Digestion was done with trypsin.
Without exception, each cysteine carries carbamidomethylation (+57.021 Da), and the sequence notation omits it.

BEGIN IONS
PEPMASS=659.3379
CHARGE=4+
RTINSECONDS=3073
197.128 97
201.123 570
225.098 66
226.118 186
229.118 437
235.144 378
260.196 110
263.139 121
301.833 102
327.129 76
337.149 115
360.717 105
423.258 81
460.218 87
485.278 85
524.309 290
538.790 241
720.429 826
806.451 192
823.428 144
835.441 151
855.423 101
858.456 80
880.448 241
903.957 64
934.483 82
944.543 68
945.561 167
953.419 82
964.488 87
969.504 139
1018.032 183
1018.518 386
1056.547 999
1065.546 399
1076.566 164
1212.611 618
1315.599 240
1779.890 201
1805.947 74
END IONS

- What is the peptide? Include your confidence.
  {"VEENKPASPNDLKFTEDPVTYIK": "confident, 99%"}

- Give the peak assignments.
  int PV 197.128
a2 201.123
b2 229.118
y2 260.196
int PND 327.129
y6++ 360.717
y3 423.258
y12+++ 485.278
y4 524.309
y6 720.429
y7 835.441
b8 855.423
y8 964.488
y17++ 969.504
y18++ 1018.032
y9 1065.546
y10 1212.611
y15 1779.890

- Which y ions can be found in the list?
  y2, y3, y4, y6, y7, y8, y9, y10, y12, y15, y17 and y18.